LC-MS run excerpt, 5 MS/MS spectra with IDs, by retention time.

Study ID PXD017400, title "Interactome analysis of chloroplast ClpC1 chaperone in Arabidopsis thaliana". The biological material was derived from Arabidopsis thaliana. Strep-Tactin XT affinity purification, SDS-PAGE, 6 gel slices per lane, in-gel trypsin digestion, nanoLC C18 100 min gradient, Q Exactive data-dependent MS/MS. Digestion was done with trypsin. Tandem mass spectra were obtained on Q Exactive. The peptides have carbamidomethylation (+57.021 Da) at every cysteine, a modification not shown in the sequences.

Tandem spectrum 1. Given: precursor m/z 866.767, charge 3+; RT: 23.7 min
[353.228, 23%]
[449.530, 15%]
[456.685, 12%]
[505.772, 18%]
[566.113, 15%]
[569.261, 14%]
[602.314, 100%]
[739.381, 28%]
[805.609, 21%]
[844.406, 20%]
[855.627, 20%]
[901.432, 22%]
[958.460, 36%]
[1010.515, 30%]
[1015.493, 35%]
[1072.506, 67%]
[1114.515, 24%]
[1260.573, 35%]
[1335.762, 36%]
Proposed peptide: LASVPSGGGGGVAVASATSGGGGGGGAPAAESK
ID confidence: probable
Close rivals: none close
Modified residues: none
Calculated mass: 2597.2681 Da
Intensity explained: 65%
Backbone bonds with an ion: 9 of 32
Fragment annotation: y6 (602.31), y10 (844.41), y11 (901.43), y12 (958.46), y13 (1015.49), y14 (1072.51), y16 (1260.57), y29++ (1114.52), b13 (1010.52)

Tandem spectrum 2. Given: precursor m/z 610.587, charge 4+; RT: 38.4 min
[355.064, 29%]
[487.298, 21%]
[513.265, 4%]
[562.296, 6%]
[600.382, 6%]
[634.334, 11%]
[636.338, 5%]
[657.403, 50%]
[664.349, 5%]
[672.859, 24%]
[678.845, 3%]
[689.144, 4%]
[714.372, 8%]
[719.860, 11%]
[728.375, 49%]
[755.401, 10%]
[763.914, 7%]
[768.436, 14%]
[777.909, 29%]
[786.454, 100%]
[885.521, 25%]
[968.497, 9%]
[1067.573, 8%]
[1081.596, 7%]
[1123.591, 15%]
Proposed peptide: TSWLDGKHVVFGQVVEGLNVVR
ID confidence: probable
Close rivals: none close
Modified residues: none
Calculated mass: 2438.3070 Da
Intensity explained: 74%
Backbone bonds with an ion: 8 of 21
Protein: Peptidyl-prolyl cis-trans isomerase CYP19-1 (CYP19-1, Q38900)
Fragment annotation: y4 (487.30), y5 (600.38), y6 (657.40), y7 (786.45), y8 (885.52), b10 (1123.59), b10++ (562.30), b12++ (664.35), b13++ (728.38), b14++ (777.91), y7-H2O (768.44), b13-NH3++ (719.86), b18-NH3++ (968.50)

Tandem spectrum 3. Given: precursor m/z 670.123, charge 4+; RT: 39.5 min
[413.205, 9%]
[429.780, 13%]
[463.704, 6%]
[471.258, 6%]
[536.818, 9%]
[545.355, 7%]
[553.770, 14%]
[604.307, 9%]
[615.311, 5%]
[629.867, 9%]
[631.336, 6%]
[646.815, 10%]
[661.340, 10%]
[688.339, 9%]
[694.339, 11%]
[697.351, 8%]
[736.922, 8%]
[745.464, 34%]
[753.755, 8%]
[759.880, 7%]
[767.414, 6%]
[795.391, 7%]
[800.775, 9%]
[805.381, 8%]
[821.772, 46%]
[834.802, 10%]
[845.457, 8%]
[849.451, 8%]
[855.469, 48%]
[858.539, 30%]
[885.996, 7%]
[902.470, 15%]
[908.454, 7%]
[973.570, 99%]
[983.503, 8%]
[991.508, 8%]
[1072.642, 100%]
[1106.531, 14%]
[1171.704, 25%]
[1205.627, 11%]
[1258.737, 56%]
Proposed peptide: LTGM[Oxidation]SFRVPTVDVSVVDLTVRLEK
ID confidence: probable
Close rivals: none close
Modified residues: oxidation on M4
Calculated mass: 2676.4520 Da
Intensity explained: 70%
Backbone bonds with an ion: 11 of 23
Fragment annotation: y6 (745.46), y7 (858.54), y7++ (429.78), y8 (973.57), y9 (1072.64), y9++ (536.82), y10 (1171.70), y11 (1258.74), y11++ (629.87), y13++ (736.92), y20+++ (753.76), y22+++ (821.77), y23+++ (855.47), b8 (908.45), b11 (1205.63), PTVD internal (413.21)

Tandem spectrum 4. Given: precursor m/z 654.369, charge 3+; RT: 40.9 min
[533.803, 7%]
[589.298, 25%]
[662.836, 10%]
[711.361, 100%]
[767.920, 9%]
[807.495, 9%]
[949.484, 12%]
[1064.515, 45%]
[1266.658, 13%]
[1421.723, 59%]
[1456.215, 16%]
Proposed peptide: ILSLLPFLNNEKQFER
ID confidence: probable
Close rivals: none close
Modified residues: none
Calculated mass: 1960.0782 Da
Intensity explained: 79%
Backbone bonds with an ion: 4 of 15
Protein: Small ribosomal subunit protein bS18c (rps18, A0A8F5V9S1)
Fragment annotation: y8 (1064.52), y9++ (589.30), y10++ (662.84), y11 (1421.72), y11++ (711.36)

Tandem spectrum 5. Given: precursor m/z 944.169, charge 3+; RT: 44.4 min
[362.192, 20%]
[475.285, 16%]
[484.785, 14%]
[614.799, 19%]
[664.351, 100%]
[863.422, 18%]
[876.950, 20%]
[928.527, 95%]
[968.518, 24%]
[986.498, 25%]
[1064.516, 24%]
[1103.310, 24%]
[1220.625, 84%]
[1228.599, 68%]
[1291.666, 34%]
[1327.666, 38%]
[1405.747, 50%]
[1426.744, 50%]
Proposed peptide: AIADRVTNWSNVVIAYEPVWAIGTGK
ID confidence: probable
Close rivals: none close
Modified residues: none
Calculated mass: 2829.4814 Da
Intensity explained: 70%
Backbone bonds with an ion: 7 of 25
Protein: Triosephosphate isomerase, cytosolic (CTIMC, P48491)
Fragment annotation: y5 (475.29), y9 (928.53), y11 (1220.63), y12 (1291.67), b11 (1228.60), b11++ (614.80), b12 (1327.67), b12++ (664.35), b13 (1426.74)